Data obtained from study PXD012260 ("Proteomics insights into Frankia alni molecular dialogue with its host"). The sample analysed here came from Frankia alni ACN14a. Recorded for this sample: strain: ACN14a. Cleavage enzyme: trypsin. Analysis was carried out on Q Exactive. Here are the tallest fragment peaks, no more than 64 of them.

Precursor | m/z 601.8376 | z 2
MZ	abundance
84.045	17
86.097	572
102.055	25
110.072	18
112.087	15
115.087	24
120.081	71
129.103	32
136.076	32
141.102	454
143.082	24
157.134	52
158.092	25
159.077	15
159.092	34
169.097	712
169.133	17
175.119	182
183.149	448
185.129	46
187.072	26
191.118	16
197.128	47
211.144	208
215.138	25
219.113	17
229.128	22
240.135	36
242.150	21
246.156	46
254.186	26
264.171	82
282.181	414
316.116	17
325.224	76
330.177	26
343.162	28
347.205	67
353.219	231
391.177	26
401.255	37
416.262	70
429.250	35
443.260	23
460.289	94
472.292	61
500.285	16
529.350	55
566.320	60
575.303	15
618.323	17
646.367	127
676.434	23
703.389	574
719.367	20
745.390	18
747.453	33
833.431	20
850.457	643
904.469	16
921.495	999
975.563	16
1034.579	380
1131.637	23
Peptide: APIAFGWLTAR, probability 99%
Modified residues: none
Molecular formula: C58H87N15O13
Calculated mass: 1201.6608 Da
Precursor error: -0.1 ppm
Share of listed intensity explained: 92%
Backbone bonds with an ion: 10 of 10
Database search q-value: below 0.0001
Taxon: Frankia alni
Residues whose order the peaks leave open: none
What each peak is:
175.12 → y1
246.16 → y2
347.21 → y3
460.29 → y4
646.37 → y5
703.39 → y6
850.46 → y7
921.50 → y8
1034.58 → y9
1131.64 → y10
566.32 → y10 2+
169.10 → b2
282.18 → b3
353.22 → b4
500.29 → b5
158.09 → y1-NH3
229.13 → y2-NH3
330.18 → y3-NH3
443.26 → y4-NH3
833.43 → y7-NH3
904.47 → y8-NH3
264.17 → b3-H2O
141.10 → a2
254.19 → a3
325.22 → a4
472.29 → a5
157.13 → int(IA-CO)
183.15 → int(PI-CO)
185.13 → int(IA)
191.12 → int(AF-CO)
197.13 → int(LT-H2O)
211.14 → int(PI)
215.14 → int(LT)
219.11 → int(AF)
391.18 → int(FGW)
429.25 → int(PIAF)
86.10 → imm(L/I)
112.09 → imm(R-NH3)
120.08 → imm(F)
159.09 → imm(W)